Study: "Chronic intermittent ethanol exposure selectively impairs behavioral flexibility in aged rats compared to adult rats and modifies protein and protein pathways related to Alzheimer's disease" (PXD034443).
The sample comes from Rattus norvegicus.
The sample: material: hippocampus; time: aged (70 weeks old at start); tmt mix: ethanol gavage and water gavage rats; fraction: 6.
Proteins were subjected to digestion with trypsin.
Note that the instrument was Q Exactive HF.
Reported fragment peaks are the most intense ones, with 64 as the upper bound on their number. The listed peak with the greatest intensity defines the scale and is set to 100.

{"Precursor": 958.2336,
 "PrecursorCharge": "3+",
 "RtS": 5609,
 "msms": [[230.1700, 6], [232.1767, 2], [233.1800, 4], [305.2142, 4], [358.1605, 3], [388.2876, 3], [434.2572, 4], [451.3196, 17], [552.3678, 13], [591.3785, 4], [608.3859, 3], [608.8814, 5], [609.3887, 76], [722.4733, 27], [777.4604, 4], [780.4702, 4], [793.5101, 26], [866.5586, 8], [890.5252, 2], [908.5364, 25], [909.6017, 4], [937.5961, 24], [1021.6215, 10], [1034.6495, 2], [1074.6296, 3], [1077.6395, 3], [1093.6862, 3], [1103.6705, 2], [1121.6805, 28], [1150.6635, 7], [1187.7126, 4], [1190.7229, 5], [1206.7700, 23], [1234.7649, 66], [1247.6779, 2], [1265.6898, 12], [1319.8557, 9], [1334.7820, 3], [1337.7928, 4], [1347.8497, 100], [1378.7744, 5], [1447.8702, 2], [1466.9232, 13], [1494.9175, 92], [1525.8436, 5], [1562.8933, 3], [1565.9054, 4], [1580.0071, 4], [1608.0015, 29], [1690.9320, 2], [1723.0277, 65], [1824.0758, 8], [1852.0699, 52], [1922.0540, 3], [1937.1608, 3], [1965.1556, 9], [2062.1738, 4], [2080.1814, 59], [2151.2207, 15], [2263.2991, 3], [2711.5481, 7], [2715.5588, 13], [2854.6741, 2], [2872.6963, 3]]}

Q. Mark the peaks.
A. 305.2142 -> cleaved tag; 358.1605 -> int IDE; 434.2572 -> b1; 451.3196 -> y1; 552.3678 -> y2; 591.3785 -> y3-H2O; 608.8814 -> b6-H2O 2+; 609.3887 -> y3; 722.4733 -> y4; 793.5101 -> y5; 866.5586 -> b2; 890.5252 -> y6-H2O; 908.5364 -> y6; 909.6017 -> a3; 937.5961 -> b3; 1021.6215 -> y7; 1034.6495 -> b4; 1093.6862 -> a5; 1103.6705 -> b5-H2O; 1121.6805 -> b5; 1150.6635 -> y8; 1206.7700 -> a6; 1234.7649 -> b6; 1247.6779 -> y9-H2O; 1265.6898 -> y9; 1319.8557 -> a7; 1347.8497 -> b7; 1378.7744 -> y10; 1466.9232 -> a8; 1494.9175 -> b8; 1525.8436 -> y11; 1580.0071 -> a9; 1608.0015 -> b9; 1723.0277 -> b10; 1824.0758 -> a11; 1852.0699 -> b11; 1937.1608 -> a12; 1965.1556 -> b12; 2062.1738 -> b13-H2O; 2080.1814 -> b13; 2151.2207 -> b14; 2872.6963 -> parent

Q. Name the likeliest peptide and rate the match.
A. (+304.21)-EK(+304.21)APSIIFIDELDAIGTK(+304.21)
Confidence: 99%